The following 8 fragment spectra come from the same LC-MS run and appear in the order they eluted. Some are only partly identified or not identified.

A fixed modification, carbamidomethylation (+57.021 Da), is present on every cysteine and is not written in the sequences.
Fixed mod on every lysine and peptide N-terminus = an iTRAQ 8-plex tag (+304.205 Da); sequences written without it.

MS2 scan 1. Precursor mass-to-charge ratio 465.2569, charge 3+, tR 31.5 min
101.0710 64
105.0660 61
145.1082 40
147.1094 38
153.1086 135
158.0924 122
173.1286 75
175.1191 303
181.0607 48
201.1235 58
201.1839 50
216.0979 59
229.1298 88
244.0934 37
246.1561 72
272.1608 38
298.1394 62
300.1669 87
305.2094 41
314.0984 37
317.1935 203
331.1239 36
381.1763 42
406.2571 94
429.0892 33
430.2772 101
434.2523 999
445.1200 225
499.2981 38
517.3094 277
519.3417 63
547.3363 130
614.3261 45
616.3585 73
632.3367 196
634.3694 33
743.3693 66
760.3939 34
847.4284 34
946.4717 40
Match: EISQDSLAAR
How sure: 99%
Mods: only the fixed ones | From protein: Tight junction protein ZO-1 (Tjp1, A0A0G2K2P5)
Peak identities:
101.0710 64 immonium Q
105.0660 61 ?
145.1082 40 ?
147.1094 38 ?
153.1086 135 ?
158.0924 122 y(1)-NH3
173.1286 75 int. IS-CO
175.1191 303 y(1)
181.0607 48 ?
201.1235 58 int. IS
201.1839 50 ?
216.0979 59 int. SQ
229.1298 88 y(2)-NH3
244.0934 37 int. QD
246.1561 72 y(2)
272.1608 38 int. SLA
298.1394 62 ?
300.1669 87 y(3)-NH3
305.2094 41 intact tag
314.0984 37 ?
317.1935 203 y(3)
331.1239 36 int. SQD
381.1763 42 ?
406.2571 94 a(1)
429.0892 33 ?
430.2772 101 y(4)
434.2523 999 b(1)
445.1200 225 ?
499.2981 38 y(5)-H2O
517.3094 277 y(5)
519.3417 63 a(2)
547.3363 130 b(2)
614.3261 45 y(6)-H2O
616.3585 73 b(3)-H2O
632.3367 196 y(6)
634.3694 33 b(3)
743.3693 66 y(7)-NH3
760.3939 34 y(7)
847.4284 34 y(8)
946.4717 40 b(6)-H2O

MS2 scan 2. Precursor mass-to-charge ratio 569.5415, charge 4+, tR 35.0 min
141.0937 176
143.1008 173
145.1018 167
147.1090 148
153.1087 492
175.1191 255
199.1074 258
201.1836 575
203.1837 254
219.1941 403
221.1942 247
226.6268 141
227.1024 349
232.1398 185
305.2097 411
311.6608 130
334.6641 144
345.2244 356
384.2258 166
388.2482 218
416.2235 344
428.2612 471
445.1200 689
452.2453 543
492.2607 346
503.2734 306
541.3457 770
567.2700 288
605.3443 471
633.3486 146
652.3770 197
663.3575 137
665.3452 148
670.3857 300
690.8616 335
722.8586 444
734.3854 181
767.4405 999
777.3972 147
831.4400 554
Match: M[Oxidation]DTNKDDPELM[Oxidation]LGR
How sure: 99%
Mods: oxidation on M1 and oxidation on M11 | From protein: Serine/threonine-protein kinase mTOR (Mtor, P42346)
Peak identities:
141.0937 176 ?
143.1008 173 ?
145.1018 167 ?
147.1090 148 ?
153.1087 492 ?
175.1191 255 y(1)
199.1074 258 ?
201.1836 575 ?
203.1837 254 ?
219.1941 403 ?
221.1942 247 ?
226.6268 141 ?
227.1024 349 ?
232.1398 185 y(2)
305.2097 411 intact tag
311.6608 130 ?
334.6641 144 ?
345.2244 356 y(3)
384.2258 166 y(7)-CH4SO++
388.2482 218 ?
416.2235 344 y(7)++
428.2612 471 y(4)-CH4SO
445.1200 689 ?
452.2453 543 b(1)
492.2607 346 y(4)
503.2734 306 b(2)-CH4SO
541.3457 770 y(5)-CH4SO
567.2700 288 b(2)
605.3443 471 y(5)
633.3486 146 ?
652.3770 197 ?
663.3575 137 int. KDD
665.3452 148 b(6)++
670.3857 300 y(6)-CH4SO
690.8616 335 ?
722.8586 444 b(7)++
734.3854 181 y(6)
767.4405 999 y(7)-CH4SO
777.3972 147 int. NKDD
831.4400 554 y(7)

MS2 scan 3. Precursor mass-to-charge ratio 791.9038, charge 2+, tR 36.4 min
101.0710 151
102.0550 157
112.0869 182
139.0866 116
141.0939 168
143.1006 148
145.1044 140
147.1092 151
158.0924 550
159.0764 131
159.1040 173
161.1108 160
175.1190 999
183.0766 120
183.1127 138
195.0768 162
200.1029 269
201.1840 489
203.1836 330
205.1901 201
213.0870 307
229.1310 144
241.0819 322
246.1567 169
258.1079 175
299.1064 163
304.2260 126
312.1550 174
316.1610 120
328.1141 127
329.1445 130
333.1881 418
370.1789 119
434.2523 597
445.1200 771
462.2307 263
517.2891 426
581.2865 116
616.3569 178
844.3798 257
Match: EM[Oxidation]VLAQEESAR
How sure: 99%
Mods: oxidation on M2 | From protein: ELKS/RAB6-interacting/CAST family member 1 (Erc1, A0A8I6GKZ4)
Peak identities:
101.0710 151 immonium Q
102.0550 157 immonium E
112.0869 182 immonium R-NH3
139.0866 116 ?
141.0939 168 ?
143.1006 148 ?
145.1044 140 ?
147.1092 151 ?
158.0924 550 y(1)-NH3
159.0764 131 ?
159.1040 173 ?
161.1108 160 ?
175.1190 999 y(1)
183.0766 120 ?
183.1127 138 ?
195.0768 162 ?
200.1029 269 ?
201.1840 489 ?
203.1836 330 ?
205.1901 201 ?
213.0870 307 ?
229.1310 144 y(2)-NH3
241.0819 322 ?
246.1567 169 y(2)
258.1079 175 ?
299.1064 163 ?
304.2260 126 ?
312.1550 174 ?
316.1610 120 y(3)-NH3
328.1141 127 ?
329.1445 130 int. AQE
333.1881 418 y(3)
370.1789 119 ?
434.2523 597 b(1)
445.1200 771 ?
462.2307 263 y(4)
517.2891 426 b(2)-CH4SO
581.2865 116 b(2)
616.3569 178 b(3)-CH4SO
844.3798 257 ?

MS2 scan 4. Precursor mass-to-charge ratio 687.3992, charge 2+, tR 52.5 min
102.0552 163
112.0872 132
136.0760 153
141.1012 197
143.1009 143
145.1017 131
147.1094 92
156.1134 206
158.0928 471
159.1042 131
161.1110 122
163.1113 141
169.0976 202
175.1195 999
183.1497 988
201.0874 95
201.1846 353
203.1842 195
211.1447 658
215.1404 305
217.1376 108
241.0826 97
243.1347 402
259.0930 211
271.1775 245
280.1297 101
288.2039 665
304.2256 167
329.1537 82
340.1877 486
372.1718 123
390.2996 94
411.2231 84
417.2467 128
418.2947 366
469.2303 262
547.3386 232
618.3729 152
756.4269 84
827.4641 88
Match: LEAPLEELR
How sure: 99%
Mods: only the fixed ones | From protein: 26S proteasome non-ATPase regulatory subunit 5 (Psmd5, G3V8G2)
Peak identities:
102.0552 163 immonium E
112.0872 132 immonium R-NH3
136.0760 153 ?
141.1012 197 ?
143.1009 143 ?
145.1017 131 ?
147.1094 92 ?
156.1134 206 ?
158.0928 471 y(1)-NH3
159.1042 131 ?
161.1110 122 ?
163.1113 141 ?
169.0976 202 ?
175.1195 999 y(1)
183.1497 988 ?
201.0874 95 ?
201.1846 353 ?
203.1842 195 ?
211.1447 658 ?
215.1404 305 ?
217.1376 108 ?
241.0826 97 ?
243.1347 402 ?
259.0930 211 ?
271.1775 245 y(2)-NH3
280.1297 101 ?
288.2039 665 y(2)
304.2256 167 ?
329.1537 82 ?
340.1877 486 int. PLE
372.1718 123 int. LEE
390.2996 94 a(1)
411.2231 84 int. EAPL
417.2467 128 y(3)
418.2947 366 b(1)
469.2303 262 int. PLEE
547.3386 232 b(2)
618.3729 152 b(3)
756.4269 84 y(6)
827.4641 88 y(7)

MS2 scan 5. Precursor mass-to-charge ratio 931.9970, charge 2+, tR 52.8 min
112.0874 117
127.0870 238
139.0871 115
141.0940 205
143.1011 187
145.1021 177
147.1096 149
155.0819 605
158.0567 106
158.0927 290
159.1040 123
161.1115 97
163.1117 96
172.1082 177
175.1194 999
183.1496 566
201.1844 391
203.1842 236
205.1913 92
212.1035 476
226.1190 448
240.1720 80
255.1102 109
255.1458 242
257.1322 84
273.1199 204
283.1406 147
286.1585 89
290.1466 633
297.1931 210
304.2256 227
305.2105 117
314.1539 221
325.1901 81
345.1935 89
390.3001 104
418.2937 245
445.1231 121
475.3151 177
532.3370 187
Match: LGGPILGPGAFSSDDR
How sure: 90%
Mods: only the fixed ones | From protein: Histone-lysine N-methyltransferase 2D (Kmt2d, A0A0G2JVD6)
Peak identities:
112.0874 117 immonium R-NH3
127.0870 238 ?
139.0871 115 ?
141.0940 205 ?
143.1011 187 ?
145.1021 177 ?
147.1096 149 ?
155.0819 605 ?
158.0567 106 ?
158.0927 290 y(1)-NH3
159.1040 123 ?
161.1115 97 ?
163.1117 96 ?
172.1082 177 ?
175.1194 999 y(1)
183.1496 566 ?
201.1844 391 ?
203.1842 236 ?
205.1913 92 ?
212.1035 476 int. GGP
226.1190 448 int. PGA
240.1720 80 ?
255.1102 109 ?
255.1458 242 ?
257.1322 84 ?
273.1199 204 y(2)-NH3
283.1406 147 int. GPGA
286.1585 89 ?
290.1466 633 y(2)
297.1931 210 ?
304.2256 227 ?
305.2105 117 intact tag
314.1539 221 ?
325.1901 81 int. GGPI
345.1935 89 ?
390.3001 104 a(1)
418.2937 245 b(1)
445.1231 121 ?
475.3151 177 b(2)
532.3370 187 b(3)

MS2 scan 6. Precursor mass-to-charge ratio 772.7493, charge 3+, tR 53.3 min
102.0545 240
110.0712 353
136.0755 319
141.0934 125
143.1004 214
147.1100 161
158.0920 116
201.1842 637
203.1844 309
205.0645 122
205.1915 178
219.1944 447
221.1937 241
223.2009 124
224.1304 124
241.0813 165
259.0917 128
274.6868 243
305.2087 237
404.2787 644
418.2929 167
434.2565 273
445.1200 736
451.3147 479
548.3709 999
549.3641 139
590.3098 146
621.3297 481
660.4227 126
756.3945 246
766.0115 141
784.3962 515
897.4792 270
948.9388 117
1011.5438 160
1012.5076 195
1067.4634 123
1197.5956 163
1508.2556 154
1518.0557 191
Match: VCGYLNADSEELLPK
How sure: 99%
Mods: only the fixed ones | From protein: Disintegrin and metalloproteinase domain-containing protein 17 (Adam17, Q9Z1K9)
Peak identities:
102.0545 240 immonium E
110.0712 353 ?
136.0755 319 immonium Y
141.0934 125 ?
143.1004 214 ?
147.1100 161 ?
158.0920 116 ?
201.1842 637 ?
203.1844 309 ?
205.0645 122 ?
205.1915 178 ?
219.1944 447 ?
221.1937 241 ?
223.2009 124 ?
224.1304 124 ?
241.0813 165 ?
259.0917 128 ?
274.6868 243 y(2)++
305.2087 237 intact tag
404.2787 644 b(1)
418.2929 167 ?
434.2565 273 ?
445.1200 736 ?
451.3147 479 y(1)
548.3709 999 y(2)
549.3641 139 ?
590.3098 146 ?
621.3297 481 b(3)
660.4227 126 ?
756.3945 246 a(4)
766.0115 141 ?
784.3962 515 b(4)
897.4792 270 b(5)
948.9388 117 ?
1011.5438 160 b(6)
1012.5076 195 ?
1067.4634 123 ?
1197.5956 163 b(8)
1508.2556 154 ?
1518.0557 191 ?

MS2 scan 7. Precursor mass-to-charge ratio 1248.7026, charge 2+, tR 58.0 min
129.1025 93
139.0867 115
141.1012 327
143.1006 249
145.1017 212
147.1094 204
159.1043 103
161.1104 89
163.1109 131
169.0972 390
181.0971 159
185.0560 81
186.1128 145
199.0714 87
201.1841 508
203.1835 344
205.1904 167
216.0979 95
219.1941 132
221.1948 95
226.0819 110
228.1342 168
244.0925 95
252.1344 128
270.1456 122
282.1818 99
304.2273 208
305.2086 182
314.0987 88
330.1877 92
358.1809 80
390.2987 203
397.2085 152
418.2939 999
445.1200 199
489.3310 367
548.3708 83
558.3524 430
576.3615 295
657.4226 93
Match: LASVLNTEPALDSELTSK
How sure: 60%
Alternatives: HTAPLTGHPSSHLQRLRQR 15%
Peak identities (first sequence):
129.1025 93 ?
139.0867 115 ?
141.1012 327 ?
143.1006 249 ?
145.1017 212 ?
147.1094 204 ?
159.1043 103 ?
161.1104 89 ?
163.1109 131 ?
169.0972 390 ?
181.0971 159 ?
185.0560 81 ?
186.1128 145 ?
199.0714 87 ?
201.1841 508 ?
203.1835 344 ?
205.1904 167 ?
216.0979 95 ?
219.1941 132 ?
221.1948 95 ?
226.0819 110 ?
228.1342 168 ?
244.0925 95 ?
252.1344 128 ?
270.1456 122 ?
282.1818 99 int. PAL
304.2273 208 ?
305.2086 182 intact tag
314.0987 88 ?
330.1877 92 ?
358.1809 80 ?
390.2987 203 a(1)
397.2085 152 int. PALD
418.2939 999 b(1)
445.1200 199 ?
489.3310 367 b(2)
548.3708 83 a(3)
558.3524 430 b(3)-H2O
576.3615 295 b(3)
657.4226 93 b(4)-H2O

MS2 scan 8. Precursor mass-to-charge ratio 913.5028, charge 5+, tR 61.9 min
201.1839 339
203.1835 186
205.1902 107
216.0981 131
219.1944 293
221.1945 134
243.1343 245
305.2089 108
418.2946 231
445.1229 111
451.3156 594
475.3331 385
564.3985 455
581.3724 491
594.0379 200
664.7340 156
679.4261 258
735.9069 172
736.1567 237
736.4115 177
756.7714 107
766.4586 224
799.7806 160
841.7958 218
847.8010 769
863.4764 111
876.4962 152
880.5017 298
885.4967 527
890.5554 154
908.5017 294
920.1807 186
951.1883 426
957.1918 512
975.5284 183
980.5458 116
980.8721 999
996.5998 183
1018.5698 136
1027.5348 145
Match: IVKPNGEKPDEFESGISQALLELEM[Oxidation]NSDLK
How sure: 90%
Mods: oxidation on M25 | From protein: Small ribosomal subunit protein eS7 (Rps7, P62083)
Peak identities:
201.1839 339 ?
203.1835 186 ?
205.1902 107 ?
216.0981 131 ?
219.1944 293 ?
221.1945 134 ?
243.1343 245 ?
305.2089 108 intact tag
418.2946 231 b(1)
445.1229 111 ?
451.3156 594 y(1)
475.3331 385 b(3)++
564.3985 455 y(2)
581.3724 491 ?
594.0379 200 ?
664.7340 156 ?
679.4261 258 y(3)
735.9069 172 ?
736.1567 237 ?
736.4115 177 ?
756.7714 107 ?
766.4586 224 y(4)
799.7806 160 ?
841.7958 218 ?
847.8010 769 ?
863.4764 111 y(5)-NH3
876.4962 152 ?
880.5017 298 y(5)
885.4967 527 ?
890.5554 154 ?
908.5017 294 ?
920.1807 186 ?
951.1883 426 ?
957.1918 512 ?
975.5284 183 ?
980.5458 116 b(19)+++
980.8721 999 ?
996.5998 183 ?
1018.5698 136 ?
1027.5348 145 y(6)

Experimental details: Biological source: Rattus rattus. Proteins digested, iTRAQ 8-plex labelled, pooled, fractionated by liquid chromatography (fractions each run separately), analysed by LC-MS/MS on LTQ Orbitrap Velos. Experimental condition: material: INS-1E insulinoma cells; strain: INS-1E. Digested with trypsin. Precursors were fragmented using HCD; instrument: LTQ Orbitrap Velos.